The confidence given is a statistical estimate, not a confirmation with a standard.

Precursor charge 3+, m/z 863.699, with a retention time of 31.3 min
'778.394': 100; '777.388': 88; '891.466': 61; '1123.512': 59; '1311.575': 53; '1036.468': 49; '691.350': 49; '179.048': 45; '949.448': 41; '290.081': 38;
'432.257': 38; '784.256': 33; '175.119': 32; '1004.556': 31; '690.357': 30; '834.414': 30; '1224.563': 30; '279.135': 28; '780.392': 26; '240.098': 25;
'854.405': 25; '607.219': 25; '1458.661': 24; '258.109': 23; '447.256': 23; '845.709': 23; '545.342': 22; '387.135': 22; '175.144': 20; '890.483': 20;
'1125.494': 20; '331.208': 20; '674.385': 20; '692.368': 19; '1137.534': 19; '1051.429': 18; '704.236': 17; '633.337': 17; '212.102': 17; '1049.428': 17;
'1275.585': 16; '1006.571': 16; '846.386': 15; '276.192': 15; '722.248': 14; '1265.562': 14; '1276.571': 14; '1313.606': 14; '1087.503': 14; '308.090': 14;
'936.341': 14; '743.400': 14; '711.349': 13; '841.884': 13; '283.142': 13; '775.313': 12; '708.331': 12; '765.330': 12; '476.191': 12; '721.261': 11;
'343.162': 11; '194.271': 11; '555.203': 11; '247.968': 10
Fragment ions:
175.119 y1
331.208 y3
432.257 y4
545.342 y5
674.385 y6
834.414 y7
949.448 y8
1036.468 y9
1123.512 y10
1224.563 y11
1311.575 y12
1458.661 y13
258.109 b2
240.098 b2-H2O
387.135 b3-H2O
607.219 b5-H2O
Assignment: EQM[+15.9949]YGAGGGTYFSTSSDC[+57.0215]EITGVR
ID confidence: very high, 99%
Modifications: oxidation on M3 and carbamidomethylation on C18; Explained intensity: 32%; Bonds covered: 13 of 23; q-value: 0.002; Peptide ends: one end was not made by the enzyme; Stretches of unproven order: E1-Q2, M3-Y11, G22-V23

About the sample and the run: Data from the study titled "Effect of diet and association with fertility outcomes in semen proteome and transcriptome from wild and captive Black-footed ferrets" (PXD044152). Derived from Mustela nigripes. Conditions of this sample: material: semen (pooled by diet group); method: C18 nanoLC 60 min, Orbitrap Exploris 480, data-dependent acquisition. The peptides result from digestion with trypsin.